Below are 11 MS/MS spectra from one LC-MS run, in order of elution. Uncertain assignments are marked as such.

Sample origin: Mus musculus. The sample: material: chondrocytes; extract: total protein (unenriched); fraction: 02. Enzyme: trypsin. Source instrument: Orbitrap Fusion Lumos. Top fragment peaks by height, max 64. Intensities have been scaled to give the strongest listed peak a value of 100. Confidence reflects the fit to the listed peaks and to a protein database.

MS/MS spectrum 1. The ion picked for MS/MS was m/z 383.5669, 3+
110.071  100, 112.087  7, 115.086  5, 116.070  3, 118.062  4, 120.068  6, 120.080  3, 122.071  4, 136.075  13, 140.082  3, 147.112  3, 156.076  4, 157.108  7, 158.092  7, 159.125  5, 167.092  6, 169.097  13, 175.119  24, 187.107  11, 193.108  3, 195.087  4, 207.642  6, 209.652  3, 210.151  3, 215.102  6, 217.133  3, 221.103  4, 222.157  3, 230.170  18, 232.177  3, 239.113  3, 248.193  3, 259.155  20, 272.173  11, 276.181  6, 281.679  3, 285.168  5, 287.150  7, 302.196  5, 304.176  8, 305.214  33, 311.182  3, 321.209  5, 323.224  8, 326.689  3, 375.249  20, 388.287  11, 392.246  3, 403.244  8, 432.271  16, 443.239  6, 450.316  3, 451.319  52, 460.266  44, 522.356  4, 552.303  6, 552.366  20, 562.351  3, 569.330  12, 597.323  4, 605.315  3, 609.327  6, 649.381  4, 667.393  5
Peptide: RFVGHTK[TMTpro] - very strong, 98%
Mods: a TMTpro tag on K7 | Precursor mass error: +0.2 ppm
Matched peaks: imm(H) = 110.071, imm(R-NH3) = 112.087, imm(F) = 120.080, internal-GH-CO = 167.092, internal-GH = 195.087, internal-HT-H2O = 221.103, internal-HT = 239.113, a2 = 276.181, b2-NH3 = 287.150, b2 = 304.176, whole tag = 305.214, a3 = 375.249, b3 = 403.244, a4 = 432.271, b4-NH3 = 443.239, y1 = 451.319, b4 = 460.266, y2 = 552.366, a5 = 569.330, b5 = 597.323

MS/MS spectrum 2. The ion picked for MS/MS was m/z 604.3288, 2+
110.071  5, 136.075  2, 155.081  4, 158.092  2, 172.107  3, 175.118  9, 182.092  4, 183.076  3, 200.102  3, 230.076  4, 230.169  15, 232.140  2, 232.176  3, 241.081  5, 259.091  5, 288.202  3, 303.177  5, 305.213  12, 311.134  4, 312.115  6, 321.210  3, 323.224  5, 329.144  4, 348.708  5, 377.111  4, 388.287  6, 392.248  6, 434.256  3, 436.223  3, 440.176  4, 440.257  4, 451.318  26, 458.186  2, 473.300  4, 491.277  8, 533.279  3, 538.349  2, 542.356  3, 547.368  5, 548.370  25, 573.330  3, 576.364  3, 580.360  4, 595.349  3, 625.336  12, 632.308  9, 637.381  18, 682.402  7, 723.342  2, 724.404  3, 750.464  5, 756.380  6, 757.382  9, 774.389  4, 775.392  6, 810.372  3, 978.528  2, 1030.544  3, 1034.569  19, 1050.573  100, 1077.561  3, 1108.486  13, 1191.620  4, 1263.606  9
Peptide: QAEEIGEK[TMTpro] - very strong, 99%
Mods: a TMTpro tag on K8 | Precursor mass error: +1.1 ppm
Matched peaks: a2 = 172.107, b2-H2O = 182.092, b2-NH3 = 183.076, b2 = 200.102, whole tag = 305.213, b3-H2O = 311.134, b3-NH3 = 312.115, b3 = 329.144, b4-H2O = 440.176, y5 2+ = 440.257, y1 = 451.318, b4 = 458.186, y2 = 580.360, y3 = 637.381, y4 = 750.464

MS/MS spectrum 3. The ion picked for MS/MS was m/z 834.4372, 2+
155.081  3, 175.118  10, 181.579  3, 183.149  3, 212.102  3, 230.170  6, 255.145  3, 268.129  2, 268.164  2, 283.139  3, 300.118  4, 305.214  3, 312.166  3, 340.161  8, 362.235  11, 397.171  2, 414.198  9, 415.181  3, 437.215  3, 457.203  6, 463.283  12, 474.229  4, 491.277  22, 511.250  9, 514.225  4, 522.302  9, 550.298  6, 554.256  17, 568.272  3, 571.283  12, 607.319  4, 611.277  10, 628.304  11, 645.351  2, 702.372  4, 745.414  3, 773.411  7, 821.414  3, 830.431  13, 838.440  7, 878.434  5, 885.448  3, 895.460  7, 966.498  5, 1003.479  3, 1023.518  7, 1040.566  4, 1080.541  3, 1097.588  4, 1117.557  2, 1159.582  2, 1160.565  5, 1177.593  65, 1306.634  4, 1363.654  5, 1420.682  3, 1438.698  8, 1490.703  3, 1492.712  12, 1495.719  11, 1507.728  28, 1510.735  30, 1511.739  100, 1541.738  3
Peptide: [TMTpro]-GEPGGAGPIGPP[Oxidation]GER - moderate, 70%; alternatively something else - very weak, 30%
Matched peaks: internal-PG = 155.081, y1 = 175.118, internal-PGG = 212.102, internal-GPP[Oxidation] = 268.129, internal-GPI = 268.164, internal-PGGA = 283.139, internal-P[Oxidation]GE = 300.118, whole tag = 305.214, internal-PGGAG = 340.161, b1 = 362.235, internal-PP[Oxidation]GE = 397.171, internal-PGGAGP = 437.215, y4-NH3 = 457.203, a2 = 463.283, y4 = 474.229, b2 = 491.277, y5-NH3 = 554.256, y5 = 571.283, y6-NH3 = 611.277, y6 = 628.304, b4 = 645.351, b5 = 702.372, a6 = 745.414, b6 = 773.411, y8-NH3 = 821.414, b7 = 830.431, y8 = 838.440, y9-NH3 = 878.434, y9 = 895.460, y10 = 966.498, y11 = 1023.518, b9 = 1040.566, y12 = 1080.541, b10 = 1097.588, y13-H2O = 1159.582, y13-NH3 = 1160.565, y13 = 1177.593, y14 = 1306.634

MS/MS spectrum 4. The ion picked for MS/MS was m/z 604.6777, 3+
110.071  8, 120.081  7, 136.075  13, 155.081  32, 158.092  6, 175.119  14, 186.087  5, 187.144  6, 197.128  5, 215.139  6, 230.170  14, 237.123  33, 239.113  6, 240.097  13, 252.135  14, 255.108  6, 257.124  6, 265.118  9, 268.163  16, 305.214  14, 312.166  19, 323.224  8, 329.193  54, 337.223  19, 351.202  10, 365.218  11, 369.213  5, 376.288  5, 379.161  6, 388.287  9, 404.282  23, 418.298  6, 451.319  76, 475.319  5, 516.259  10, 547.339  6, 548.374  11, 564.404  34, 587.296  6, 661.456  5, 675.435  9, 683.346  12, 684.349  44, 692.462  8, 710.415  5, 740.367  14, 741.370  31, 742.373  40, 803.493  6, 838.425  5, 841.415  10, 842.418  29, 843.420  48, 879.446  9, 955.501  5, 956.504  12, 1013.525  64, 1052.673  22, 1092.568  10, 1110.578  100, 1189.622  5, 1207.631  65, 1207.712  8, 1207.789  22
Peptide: TYNASITLQQQLK[TMTpro] - moderate, 80%; alternatively something else - very weak, 20%
Matched peaks: imm(Y) = 136.075, a2 = 237.123, b2 = 265.118, whole tag = 305.214, b3 = 379.161, y1 = 451.319, y2 = 564.404, y3-NH3 = 675.435, y3 = 692.462, y4-NH3 = 803.493

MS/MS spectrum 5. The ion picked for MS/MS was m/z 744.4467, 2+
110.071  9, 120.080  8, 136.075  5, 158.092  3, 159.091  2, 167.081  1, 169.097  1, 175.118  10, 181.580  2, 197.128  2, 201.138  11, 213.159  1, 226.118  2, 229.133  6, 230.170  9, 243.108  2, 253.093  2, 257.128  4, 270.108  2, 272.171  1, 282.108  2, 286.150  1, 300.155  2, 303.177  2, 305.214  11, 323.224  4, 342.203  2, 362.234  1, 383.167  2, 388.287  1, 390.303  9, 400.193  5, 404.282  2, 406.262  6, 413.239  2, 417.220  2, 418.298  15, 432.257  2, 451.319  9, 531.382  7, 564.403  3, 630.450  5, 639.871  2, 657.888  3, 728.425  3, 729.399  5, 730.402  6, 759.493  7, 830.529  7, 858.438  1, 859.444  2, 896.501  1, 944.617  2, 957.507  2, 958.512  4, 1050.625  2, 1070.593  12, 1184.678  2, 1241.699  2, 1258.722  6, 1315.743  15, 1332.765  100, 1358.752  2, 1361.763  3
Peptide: [TMTpro]-IIVEALQNQR - very strong, 99%
Mods: a TMTpro tag on the N-terminus | Precursor mass error: -0.2 ppm | Peptide ends: one end was not made by the enzyme
Matched peaks: y1-NH3 = 158.092, y1 = 175.118, y2-NH3 = 286.150, internal-VEA = 300.155, y2 = 303.177, whole tag = 305.214, internal-IVE = 342.203, a1 = 390.303, y3-NH3 = 400.193, internal-IVEA = 413.239, y3 = 417.220, b1 = 418.298, b2 = 531.382, b3 = 630.450, y6 = 729.399, b4 = 759.493, b5 = 830.529, y7 = 858.438, y8 = 957.507, y9 = 1070.593

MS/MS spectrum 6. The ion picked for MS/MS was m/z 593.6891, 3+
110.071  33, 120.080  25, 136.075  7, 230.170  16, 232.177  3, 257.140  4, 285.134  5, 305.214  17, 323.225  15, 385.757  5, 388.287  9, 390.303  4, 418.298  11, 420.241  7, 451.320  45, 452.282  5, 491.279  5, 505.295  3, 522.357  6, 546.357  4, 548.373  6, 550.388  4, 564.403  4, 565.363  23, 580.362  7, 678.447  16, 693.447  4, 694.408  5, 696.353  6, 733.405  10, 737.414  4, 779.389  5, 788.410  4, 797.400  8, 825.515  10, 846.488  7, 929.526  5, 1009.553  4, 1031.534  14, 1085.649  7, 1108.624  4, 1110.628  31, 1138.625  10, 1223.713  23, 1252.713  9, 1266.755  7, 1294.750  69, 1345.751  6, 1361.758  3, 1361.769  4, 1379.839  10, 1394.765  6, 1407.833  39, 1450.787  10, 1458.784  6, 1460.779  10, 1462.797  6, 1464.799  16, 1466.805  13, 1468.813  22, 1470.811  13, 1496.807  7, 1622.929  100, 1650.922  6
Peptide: not identified

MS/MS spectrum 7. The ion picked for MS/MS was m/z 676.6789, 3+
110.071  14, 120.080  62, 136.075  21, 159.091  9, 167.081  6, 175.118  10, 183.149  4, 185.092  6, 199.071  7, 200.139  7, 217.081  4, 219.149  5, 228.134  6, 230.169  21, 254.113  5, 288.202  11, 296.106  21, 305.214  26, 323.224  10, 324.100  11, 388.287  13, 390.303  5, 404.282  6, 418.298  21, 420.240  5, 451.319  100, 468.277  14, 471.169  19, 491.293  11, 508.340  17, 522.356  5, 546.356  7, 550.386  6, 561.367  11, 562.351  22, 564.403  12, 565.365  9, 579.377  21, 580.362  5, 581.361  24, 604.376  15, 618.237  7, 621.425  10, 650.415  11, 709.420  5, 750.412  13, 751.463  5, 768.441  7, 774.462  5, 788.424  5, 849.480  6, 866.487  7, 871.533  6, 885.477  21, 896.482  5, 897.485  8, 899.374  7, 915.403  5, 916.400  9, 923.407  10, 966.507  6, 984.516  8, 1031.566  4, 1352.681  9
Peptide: C[Carbamidomethyl]YFFLNAFVDTAQK[TMTpro] - very strong, 99%
Mods: carbamidomethylation on C1 and a TMTpro tag on K14 | Precursor mass error: +0.1 ppm
Matched peaks: imm(F) = 120.080, imm(Y) = 136.075, internal-DT-H2O = 199.071, internal-LN-CO = 200.139, internal-DT = 217.081, internal-LN = 228.134, a2 = 296.106, whole tag = 305.214, b2 = 324.100, y1 = 451.319, b3 = 471.169, y2-H2O = 561.367, y2-NH3 = 562.351, y2 = 579.377, b4 = 618.237, y3 = 650.415, y4 = 751.463, y5 = 866.487, b7-NH3 = 899.374, b7 = 916.400

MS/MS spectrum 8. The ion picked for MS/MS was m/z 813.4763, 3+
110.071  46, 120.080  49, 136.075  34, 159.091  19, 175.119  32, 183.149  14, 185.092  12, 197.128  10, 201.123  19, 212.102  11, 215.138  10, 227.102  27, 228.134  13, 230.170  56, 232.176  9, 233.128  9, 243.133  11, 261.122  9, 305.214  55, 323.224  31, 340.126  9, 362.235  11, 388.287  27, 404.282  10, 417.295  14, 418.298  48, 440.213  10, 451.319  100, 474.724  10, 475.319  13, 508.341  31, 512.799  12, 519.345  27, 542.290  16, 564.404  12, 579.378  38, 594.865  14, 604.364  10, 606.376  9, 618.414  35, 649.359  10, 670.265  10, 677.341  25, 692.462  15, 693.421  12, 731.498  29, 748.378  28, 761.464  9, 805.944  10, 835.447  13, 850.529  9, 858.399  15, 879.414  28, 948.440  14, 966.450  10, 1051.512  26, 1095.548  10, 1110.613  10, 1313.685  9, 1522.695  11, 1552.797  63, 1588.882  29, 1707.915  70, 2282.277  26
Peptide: [TMTpro]-LTVLPPELGNLDLTGQK[TMTpro] plus a sodium ion in place of a proton (+21.982 Da), site not determined - strong, 90%
Matched peaks: whole tag = 305.214, b1 = 418.298, y1 = 451.319, b2 = 519.345, y2 = 579.378, b3 = 618.414, b4 = 731.498, y12 2+ = 805.944, y5 = 850.529, b12 = 1588.882, y13 = 1707.915

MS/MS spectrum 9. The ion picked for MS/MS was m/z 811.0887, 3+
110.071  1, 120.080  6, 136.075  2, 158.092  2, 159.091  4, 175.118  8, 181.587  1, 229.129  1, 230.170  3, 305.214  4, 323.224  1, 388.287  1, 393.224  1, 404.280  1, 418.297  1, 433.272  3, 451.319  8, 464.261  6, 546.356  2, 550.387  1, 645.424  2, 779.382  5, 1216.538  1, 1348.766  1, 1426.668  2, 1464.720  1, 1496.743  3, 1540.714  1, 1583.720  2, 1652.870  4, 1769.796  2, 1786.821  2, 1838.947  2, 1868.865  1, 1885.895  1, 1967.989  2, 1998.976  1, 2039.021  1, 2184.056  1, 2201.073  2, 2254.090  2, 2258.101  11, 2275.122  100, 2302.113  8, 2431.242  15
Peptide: [TMTpro]-QIVWNGPVGVFEWEAFAR with a sodium ion in place of a proton (+21.982 Da) (unlocalised) - weak, 40%; alternatively something else - weak, 60%
Matched peaks: imm(F) = 120.080, y1-NH3 = 158.092, imm(W) = 159.091, y1 = 175.118, y2-NH3 = 229.129, whole tag = 305.214, y3 = 393.224, b1 = 433.272, y4 = 464.261, b2 = 546.356, b3 = 645.424, y6 = 779.382, y10-NH3 = 1216.538, y14-NH3 = 1583.720, b12 = 1652.870, y15-NH3 = 1769.796, y15 = 1786.821, b13 = 1838.947, y16-NH3 = 1868.865, y16 = 1885.895, b14 = 1967.989, y17 = 1998.976, b15 = 2039.021, precursor = 2431.242

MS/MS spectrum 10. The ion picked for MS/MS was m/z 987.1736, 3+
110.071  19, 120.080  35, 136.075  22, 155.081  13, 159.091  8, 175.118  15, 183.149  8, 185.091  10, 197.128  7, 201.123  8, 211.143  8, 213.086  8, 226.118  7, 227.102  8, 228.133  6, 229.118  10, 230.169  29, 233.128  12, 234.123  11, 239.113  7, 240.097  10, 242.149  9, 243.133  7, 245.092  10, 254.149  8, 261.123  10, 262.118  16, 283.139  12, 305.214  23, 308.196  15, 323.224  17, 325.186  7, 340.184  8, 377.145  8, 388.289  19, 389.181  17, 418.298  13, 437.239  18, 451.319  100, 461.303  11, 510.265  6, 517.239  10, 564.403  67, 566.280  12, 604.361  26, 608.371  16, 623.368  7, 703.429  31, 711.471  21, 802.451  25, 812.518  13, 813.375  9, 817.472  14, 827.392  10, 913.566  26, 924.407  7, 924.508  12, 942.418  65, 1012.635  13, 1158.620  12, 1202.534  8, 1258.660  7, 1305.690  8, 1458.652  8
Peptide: NFDPPIEEFNDPYQQLVTTFIK[TMTpro] - strong, 90%
Mods: a TMTpro tag on K22 | Precursor mass error: +0.5 ppm
Matched peaks: imm(F) = 120.080, imm(Y) = 136.075, internal-PI-CO = 183.149, internal-DP-CO = 185.091, internal-VT = 201.123, internal-PI = 211.143, internal-DP = 213.086, internal-PY-CO = 233.128, a2 = 234.123, internal-QL = 242.149, internal-IE = 243.133, b2-NH3 = 245.092, internal-PY = 261.123, b2 = 262.118, whole tag = 305.214, internal-PPI = 308.196, internal-PIE = 340.184, b3 = 377.145, internal-PYQ = 389.181, internal-PPIE = 437.239, y1 = 451.319, internal-PYQQ = 517.239, y2 = 564.403, internal-PPIEE = 566.280, y3 = 711.471, y4 = 812.518, b7 = 813.375, y5 = 913.566, b8-H2O = 924.407, b8 = 942.418, y6 = 1012.635

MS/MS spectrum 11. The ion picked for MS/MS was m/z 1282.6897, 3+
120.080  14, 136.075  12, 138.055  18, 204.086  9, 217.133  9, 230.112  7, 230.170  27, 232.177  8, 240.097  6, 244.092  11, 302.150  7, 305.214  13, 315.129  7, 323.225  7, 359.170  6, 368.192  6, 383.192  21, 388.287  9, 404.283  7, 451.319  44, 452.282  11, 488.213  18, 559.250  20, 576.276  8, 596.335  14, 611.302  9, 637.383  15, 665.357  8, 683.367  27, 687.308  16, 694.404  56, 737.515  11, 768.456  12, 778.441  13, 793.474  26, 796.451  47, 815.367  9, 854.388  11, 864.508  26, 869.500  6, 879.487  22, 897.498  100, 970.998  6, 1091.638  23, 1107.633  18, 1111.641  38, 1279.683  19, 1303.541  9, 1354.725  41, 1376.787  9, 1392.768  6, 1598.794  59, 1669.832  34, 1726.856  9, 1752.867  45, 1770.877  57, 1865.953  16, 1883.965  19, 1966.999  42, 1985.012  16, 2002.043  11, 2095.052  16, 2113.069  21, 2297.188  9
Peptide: [TMTpro]-K[TMTpro]MQDQDEDATLTQLATAWVNLAVGGEK[TMTpro] via the M+1 peak - very strong, 99%
Mods: a TMTpro tag on the N-terminus, a TMTpro tag on K1 and a TMTpro tag on K27
Matched peaks: internal-TQ = 230.112, internal-QD = 244.092, whole tag = 305.214, internal-TAW = 359.170, y1 = 451.319, y3 = 637.383, y4 = 694.404, b1 = 737.515, y5 = 793.474, y6 = 864.508, y8 = 1091.638, b4 = 1111.641, b6 = 1354.725, y10 = 1376.787, b8 = 1598.794, b9 = 1669.832, b10-H2O = 1752.867, b10 = 1770.877, b11-H2O = 1865.953, b11 = 1883.965, b12-H2O = 1966.999, b12 = 1985.012, b13-H2O = 2095.052, b13 = 2113.069, b15 = 2297.188